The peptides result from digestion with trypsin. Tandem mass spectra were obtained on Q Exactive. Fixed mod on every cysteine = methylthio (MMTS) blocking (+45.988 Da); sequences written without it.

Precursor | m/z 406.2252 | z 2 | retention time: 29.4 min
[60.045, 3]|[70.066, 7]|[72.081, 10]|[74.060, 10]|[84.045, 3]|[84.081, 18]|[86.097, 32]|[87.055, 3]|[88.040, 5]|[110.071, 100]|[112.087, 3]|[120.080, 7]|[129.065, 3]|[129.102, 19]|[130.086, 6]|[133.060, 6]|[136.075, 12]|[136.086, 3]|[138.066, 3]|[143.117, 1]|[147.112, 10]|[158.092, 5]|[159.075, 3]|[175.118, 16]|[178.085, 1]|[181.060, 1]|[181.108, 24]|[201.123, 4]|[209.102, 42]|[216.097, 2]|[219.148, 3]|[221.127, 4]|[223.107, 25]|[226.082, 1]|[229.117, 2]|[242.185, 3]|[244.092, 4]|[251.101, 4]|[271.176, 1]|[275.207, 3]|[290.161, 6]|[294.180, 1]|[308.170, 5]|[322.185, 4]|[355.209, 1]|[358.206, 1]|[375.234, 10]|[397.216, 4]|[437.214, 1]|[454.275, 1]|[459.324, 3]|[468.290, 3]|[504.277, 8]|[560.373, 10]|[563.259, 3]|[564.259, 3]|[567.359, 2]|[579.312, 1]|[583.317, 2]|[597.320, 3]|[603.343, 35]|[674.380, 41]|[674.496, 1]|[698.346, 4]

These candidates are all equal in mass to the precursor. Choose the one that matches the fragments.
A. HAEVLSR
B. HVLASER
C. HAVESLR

Pick C, HAVESLR.

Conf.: 0.99
Labelled peaks:
ion	m/z
imm(S)	60.045
imm(V)	72.081
imm(E-H2O)	84.045
imm(L/I)	86.097
imm(H)	110.071
imm(R-NH3)	112.087
y1-NH3	158.092
y1	175.118
a2	181.108
internal SL	201.123
b2	209.102
internal VE	229.117
y2-NH3	271.176
b3-H2O	290.161
b3	308.170
y3-NH3	358.206
y3	375.234
precursor-H2O^2	397.216
b4	437.214
y4	504.277
y5	603.343
y6	674.380